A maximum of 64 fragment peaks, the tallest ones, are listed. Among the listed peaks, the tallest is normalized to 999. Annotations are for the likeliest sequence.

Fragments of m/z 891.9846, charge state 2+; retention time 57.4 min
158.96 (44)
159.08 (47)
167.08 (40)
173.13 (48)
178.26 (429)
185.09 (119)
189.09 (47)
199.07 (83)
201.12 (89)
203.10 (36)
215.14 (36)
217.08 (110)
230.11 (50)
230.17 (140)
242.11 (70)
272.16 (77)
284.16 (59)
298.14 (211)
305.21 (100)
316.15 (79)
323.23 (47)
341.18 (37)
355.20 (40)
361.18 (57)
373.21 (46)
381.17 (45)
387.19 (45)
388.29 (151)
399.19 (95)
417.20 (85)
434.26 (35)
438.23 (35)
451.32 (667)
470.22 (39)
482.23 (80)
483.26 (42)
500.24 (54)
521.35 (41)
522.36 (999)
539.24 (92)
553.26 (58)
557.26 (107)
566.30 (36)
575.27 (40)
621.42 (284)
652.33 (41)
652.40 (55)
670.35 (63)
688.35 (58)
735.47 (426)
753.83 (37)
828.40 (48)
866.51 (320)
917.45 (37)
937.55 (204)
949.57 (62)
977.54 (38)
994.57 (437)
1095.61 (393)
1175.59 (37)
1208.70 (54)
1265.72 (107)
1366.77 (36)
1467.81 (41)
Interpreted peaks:
159.08 → int. TG
173.13 → int. TV-CO
185.09 → int. TT-H2O
189.09 → a2
199.07 → b2-H2O
201.12 → int. TV
203.10 → int. TT
215.14 → int. LT
217.08 → b2
230.11 → int. TGA
272.16 → int. TGL
298.14 → b3-H2O
305.21 → cleaved tag
316.15 → b3
373.21 → int. TTGL
399.19 → b4-H2O
417.20 → b4
451.32 → y1
500.24 → b5-H2O
522.36 → y2
557.26 → b6-H2O
575.27 → b6
621.42 → y3
670.35 → b7-H2O
688.35 → b7
735.47 → y4
828.40 → b9-H2O
866.51 → y5
917.45 → b10
937.55 → y6
977.54 → y7-NH3
994.57 → y7
1095.61 → y8
1208.70 → y9
1265.72 → y10
1366.77 → y11
1467.81 → y12
Proposed peptide: DTVTTGLTGAMNVAK(tmtpro) (0.99)
Mods: a TMTpro tag on K15
Formula: C69[13C]7H132N18[15N]2O26S
Calculated mass: 1781.9518 Da
Bonds covered: 13 of 14
Neutral mass: 1781.955 Da

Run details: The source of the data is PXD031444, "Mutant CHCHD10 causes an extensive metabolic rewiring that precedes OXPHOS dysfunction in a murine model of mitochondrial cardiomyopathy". Derived from Mus musculus. Cleaved with trypsin. How were the spectra acquired? On Orbitrap Fusion Lumos, using HCD.